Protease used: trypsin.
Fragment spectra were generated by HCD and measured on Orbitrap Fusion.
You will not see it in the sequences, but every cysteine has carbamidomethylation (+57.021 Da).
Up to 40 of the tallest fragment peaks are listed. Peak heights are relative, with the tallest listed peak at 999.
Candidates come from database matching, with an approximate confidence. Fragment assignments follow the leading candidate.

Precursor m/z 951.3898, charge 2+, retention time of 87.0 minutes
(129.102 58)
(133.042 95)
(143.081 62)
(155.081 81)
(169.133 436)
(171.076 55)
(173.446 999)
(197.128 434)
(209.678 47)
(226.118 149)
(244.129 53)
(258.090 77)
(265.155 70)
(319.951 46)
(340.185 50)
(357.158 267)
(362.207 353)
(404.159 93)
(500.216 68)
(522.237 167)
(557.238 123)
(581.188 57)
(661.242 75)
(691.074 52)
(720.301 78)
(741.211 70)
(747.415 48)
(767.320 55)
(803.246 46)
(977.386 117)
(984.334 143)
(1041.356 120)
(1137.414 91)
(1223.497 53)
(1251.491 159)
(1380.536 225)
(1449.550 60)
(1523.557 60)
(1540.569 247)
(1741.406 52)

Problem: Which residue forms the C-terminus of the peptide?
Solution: Phenylalanine, i.e. F.

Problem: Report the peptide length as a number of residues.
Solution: The peptide has 15 residues.

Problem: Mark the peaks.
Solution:
y2 +VF 265.155
y3 +P 362.207
y4 +C 522.237
b2 +DK 244.129
b3 +C 404.159
b5 +PC 661.242
b7 +CY 984.334
b8 +G 1041.356
b10 +PL 1251.491
b11 +E 1380.536
b12 +C 1540.569
b2-H2O 226.118
a10 1223.497
PLE internal 340.185
CPV internal 357.158
PLEC internal 500.216
PCCY internal 581.188
imm(C(cam)) 133.042

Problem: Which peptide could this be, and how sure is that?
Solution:
1. DKCPCCYGPLECPVF (confident, 99%)